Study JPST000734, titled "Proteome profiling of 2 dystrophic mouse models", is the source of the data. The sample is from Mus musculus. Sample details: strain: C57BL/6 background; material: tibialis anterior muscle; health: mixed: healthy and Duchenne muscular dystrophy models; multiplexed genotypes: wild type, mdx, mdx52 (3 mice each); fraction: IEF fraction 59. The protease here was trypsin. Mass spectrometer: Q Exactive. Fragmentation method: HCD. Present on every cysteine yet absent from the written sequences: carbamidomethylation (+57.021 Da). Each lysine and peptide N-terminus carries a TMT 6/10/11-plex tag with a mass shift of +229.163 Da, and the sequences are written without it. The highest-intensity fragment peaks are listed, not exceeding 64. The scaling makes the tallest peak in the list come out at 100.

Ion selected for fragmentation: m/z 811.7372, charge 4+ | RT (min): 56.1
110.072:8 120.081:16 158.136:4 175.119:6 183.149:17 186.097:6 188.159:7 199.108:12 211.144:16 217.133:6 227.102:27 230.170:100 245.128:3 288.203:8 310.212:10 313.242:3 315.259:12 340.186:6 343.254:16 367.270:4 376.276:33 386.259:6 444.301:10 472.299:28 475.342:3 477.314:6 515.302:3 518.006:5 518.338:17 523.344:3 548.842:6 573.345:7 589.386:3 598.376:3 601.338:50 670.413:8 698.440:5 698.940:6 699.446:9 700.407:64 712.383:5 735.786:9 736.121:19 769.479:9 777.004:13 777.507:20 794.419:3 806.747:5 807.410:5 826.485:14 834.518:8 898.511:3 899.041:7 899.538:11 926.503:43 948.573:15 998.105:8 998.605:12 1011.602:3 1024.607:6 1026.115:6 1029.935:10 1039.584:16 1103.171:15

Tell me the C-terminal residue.
K, lysine.

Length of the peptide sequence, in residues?
The peptide has 20 residues.

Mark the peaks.
376.276 y1; 367.270 y2^2; 477.314 y4^2; 548.842 y5^2; 598.376 y6^2; 777.004 y7^2; 518.338 y7^3; 834.518 y8^2; 899.041 y9^2; 948.573 y10^2; 998.105 y11^2; 1103.171 y13^2; 735.786 y13^3; 343.254 b1; 472.299 b2; 601.338 b3; 700.407 b4; 926.503 b6; 1039.584 b7; 315.259 a1; 444.301 a2; 573.345 a3; 898.511 a6; 183.149 int. LP-28; 199.108 int. PE-28; 211.144 int. LP; 227.102 int. PE; 310.212 int. PLV; 340.186 int. PEL; 230.170 whole tag; 736.121 y13^3 M+1; 777.507 y7^2 M+1; 899.538 y9^2 M+1; 998.605 y11^2 M+1

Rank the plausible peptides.
IEEVPELPLVVEDKVE[Methyl]GYKK [probable]

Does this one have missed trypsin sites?
2, on the C-terminal side of K14 and K19.

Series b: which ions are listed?
b1, b2, b3, b4, b6 and b7.

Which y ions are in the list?
y1, y2, y4, y5, y6, y7, y8, y9, y10, y11 and y13.